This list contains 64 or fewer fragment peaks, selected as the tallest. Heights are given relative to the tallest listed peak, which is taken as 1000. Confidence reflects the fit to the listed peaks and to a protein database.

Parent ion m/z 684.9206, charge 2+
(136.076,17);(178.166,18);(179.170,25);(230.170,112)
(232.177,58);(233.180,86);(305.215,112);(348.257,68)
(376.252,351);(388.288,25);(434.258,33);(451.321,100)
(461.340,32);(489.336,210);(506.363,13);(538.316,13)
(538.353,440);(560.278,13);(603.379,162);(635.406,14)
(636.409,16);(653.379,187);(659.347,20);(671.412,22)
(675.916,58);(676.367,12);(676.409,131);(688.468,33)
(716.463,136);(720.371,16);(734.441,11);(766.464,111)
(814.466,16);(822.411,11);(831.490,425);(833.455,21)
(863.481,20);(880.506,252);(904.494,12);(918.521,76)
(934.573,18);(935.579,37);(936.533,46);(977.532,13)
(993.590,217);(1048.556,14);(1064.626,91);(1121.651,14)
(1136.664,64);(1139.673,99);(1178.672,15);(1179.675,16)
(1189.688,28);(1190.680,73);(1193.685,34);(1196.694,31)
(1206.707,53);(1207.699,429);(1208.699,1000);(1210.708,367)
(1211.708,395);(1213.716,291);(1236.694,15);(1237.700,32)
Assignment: [TMTpro]-AINLDSK[TMTpro]
P(correct): 99%
Modified residues: a TMTpro tag on the N-terminus and a TMTpro tag on K7 | Mass error: -0.2 ppm | Intensity explained: 46% | Protein: Regulator of G-protein signaling 7 (Rgs7, O54829) | Species: Mus musculus | Cleavage: one end was not made by the enzyme
Peak labels: y1 = 451.321; y2 = 538.353; y3 = 653.379; y4 = 766.464; y5 = 880.506; y6 = 993.590; b1 = 376.252; b2 = 489.336; b3 = 603.379; b4 = 716.463; b5 = 831.490; b6 = 918.521; y5-NH3 = 863.481; b5-NH3 = 814.466; a1 = 348.257; a2 = 461.340; a4 = 688.468; p-H2O 2+ = 675.916; p-NH3 2+ = 676.409; cleaved tag = 305.215

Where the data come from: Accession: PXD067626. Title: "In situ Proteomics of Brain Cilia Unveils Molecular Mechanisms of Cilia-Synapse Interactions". Biological source: Mus musculus. Enzyme: trypsin. Ion dissociation was performed by HCD.